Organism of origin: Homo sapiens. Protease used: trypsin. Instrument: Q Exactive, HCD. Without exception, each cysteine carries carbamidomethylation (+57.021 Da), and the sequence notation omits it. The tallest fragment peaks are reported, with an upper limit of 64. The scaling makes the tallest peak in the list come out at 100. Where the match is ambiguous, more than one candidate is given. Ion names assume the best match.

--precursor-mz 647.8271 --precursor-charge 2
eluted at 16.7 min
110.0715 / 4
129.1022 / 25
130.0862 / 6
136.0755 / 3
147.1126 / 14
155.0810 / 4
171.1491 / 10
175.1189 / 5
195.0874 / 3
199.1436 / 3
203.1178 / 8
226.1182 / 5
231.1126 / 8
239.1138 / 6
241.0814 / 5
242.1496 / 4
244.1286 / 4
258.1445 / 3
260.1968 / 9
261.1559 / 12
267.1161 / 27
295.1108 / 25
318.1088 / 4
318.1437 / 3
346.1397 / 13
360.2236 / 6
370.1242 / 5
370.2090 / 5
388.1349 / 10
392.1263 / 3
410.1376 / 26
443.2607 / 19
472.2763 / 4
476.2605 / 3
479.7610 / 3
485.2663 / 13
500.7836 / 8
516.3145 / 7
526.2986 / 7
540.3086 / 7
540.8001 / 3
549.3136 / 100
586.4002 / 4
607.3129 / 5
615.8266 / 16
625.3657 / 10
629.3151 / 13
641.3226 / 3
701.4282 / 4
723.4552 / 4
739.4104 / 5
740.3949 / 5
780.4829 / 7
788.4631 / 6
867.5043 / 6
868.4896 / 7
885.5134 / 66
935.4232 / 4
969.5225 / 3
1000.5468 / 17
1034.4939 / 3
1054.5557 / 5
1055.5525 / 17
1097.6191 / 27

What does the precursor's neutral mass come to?
Using (m/z − 1.00728) × 2, the mass is 1293.640 Da.

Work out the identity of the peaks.
147.11 (y1 +K), 261.16 (y2 +N), 360.22 (y3 +V), 516.31 (y5 +GV), 701.43 (y7 +GK), 788.46 (y8 +S), 885.51 (y9 +P), 443.26 (y9(2+)), 1000.55 (y10 +D), 295.11 (b2 +M(+15.99)F), 410.14 (b3 +D), 935.42 (b9), 1034.49 (b10 +V), 129.10 (y1-H2O), 130.09 (y1-NH3), 244.13 (y2-NH3), 867.50 (y9-H2O), 868.49 (y9-NH3), 231.11 (b2-CH4SO), 346.14 (b3-CH4SO), 392.13 (b3-H2O), 267.12 (a2), 615.83 (precursor-CH4SO(2+)), 370.21 (internal PSGK), 526.30 (internal PSGKGV)

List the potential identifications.
  M(+15.99)FDPSGKGVVNK: almost certain

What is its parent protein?
Myosin regulatory light chain 2, atrial isoform (MYL7, Q01449), residues 113 to 124.

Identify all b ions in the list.
b2, b3, b9 and b10.